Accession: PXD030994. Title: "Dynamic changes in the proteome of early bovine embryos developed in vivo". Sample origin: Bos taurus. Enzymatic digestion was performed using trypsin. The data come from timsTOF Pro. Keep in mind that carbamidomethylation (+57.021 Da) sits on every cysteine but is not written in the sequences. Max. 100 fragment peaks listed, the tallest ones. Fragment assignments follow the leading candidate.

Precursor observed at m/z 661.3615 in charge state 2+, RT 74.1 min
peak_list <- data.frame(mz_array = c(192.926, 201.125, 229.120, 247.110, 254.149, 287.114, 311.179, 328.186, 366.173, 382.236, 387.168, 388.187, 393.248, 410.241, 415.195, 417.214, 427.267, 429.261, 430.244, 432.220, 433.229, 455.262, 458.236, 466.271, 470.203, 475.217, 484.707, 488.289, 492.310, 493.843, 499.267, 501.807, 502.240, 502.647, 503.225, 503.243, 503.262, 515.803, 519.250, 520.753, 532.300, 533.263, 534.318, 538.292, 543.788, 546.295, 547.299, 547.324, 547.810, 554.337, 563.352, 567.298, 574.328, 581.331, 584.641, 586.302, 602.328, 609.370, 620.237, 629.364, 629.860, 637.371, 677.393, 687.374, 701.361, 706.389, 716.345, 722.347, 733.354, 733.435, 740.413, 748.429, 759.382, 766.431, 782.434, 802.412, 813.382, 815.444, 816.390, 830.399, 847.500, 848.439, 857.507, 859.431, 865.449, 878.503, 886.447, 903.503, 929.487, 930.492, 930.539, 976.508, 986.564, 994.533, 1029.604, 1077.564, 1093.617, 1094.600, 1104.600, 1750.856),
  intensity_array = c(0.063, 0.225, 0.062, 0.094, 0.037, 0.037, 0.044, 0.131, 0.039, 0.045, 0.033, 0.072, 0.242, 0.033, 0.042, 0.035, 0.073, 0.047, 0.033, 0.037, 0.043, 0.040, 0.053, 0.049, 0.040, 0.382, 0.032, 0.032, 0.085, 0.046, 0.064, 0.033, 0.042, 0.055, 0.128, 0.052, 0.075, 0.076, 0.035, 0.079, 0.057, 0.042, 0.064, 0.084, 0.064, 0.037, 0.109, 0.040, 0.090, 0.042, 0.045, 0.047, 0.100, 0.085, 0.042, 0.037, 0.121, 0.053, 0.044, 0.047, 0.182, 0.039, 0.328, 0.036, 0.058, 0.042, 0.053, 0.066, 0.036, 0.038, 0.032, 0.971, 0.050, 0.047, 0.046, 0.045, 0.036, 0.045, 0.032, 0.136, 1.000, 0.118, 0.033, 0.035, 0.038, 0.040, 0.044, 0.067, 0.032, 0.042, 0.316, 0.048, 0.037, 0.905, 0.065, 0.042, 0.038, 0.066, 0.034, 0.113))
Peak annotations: 847.500 is y8, 748.429 is y7, 994.533 is y9, 475.217 is b4, 677.393 is y6, 930.539 is y9-CH4SO, 393.248 is y3, 201.125 is a2, 830.399 is b8, 328.186 is b3, 547.299 is y10++, 247.110 is int VM[Oxidation], 492.310 is y4, 1029.604 is y10-CH4SO, 229.120 is b2, 759.382 is b7, 629.364 is parent-CH4SO++, 563.352 is y5, 802.412 is a8, 1093.617 is y10, 432.220 is int NAVF, 813.382 is b8-NH3, 417.214 is int VM[Oxidation]VA, 929.487 is b9
Proposed peptides:
- DIVM[Oxidation]VANAVFVK, high, 99%
Modified residues: oxidation on M4
Molecular formula: C60H100N14O17S
Monoisotopic mass: 1320.7112 Da
Matched intensity: 57%
Cleavages seen: 8 of 11
From protein: Glia-derived nexin (SERPINE2, A0AAA9S3N0)
Taxon: Bos taurus